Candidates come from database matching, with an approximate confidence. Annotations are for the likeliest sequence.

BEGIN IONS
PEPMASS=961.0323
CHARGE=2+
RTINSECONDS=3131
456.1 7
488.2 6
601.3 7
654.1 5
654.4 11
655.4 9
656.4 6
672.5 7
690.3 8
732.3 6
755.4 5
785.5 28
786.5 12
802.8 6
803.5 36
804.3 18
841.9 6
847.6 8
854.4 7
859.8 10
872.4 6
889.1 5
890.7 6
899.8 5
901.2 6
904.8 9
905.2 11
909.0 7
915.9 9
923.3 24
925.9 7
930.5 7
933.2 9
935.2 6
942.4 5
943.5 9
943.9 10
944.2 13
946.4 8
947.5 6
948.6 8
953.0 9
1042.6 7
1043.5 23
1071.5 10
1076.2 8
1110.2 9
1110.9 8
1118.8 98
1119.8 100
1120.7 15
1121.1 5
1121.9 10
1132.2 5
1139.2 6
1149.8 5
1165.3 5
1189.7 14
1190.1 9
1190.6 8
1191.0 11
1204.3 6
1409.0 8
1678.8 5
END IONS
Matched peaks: b6 at 601.3; b7 at 732.3; b8-H2O at 785.5; b8-H2O+i at 786.5; b8 at 803.5; b8+i at 804.3; y18(2+) at 904.8; precursor-NH3(2+) at 953.0; y11 at 1118.8; b12-H2O at 1149.8; y12 at 1189.7
Plausible peptides:
* IASEISMAPPAVVSQPVPK 90%
Modified residues: none; Mass error: +5.7 ppm; Bond coverage: 4 of 18; Residues whose order the peaks leave open: A2-S6, P9-K19

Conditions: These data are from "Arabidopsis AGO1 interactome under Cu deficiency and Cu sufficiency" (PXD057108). The sample is from Arabidopsis thaliana. Recorded for this sample: strain: Col-0; material: seedlings; time: 12 days growth; extract: Strep-Tactin affinity purification of TST-AGO1 complexes. The digestion used trypsin. Instrument = Orbitrap Fusion; fragmentation = CID. The fragment scans are low resolution (about ±0.5 m/z).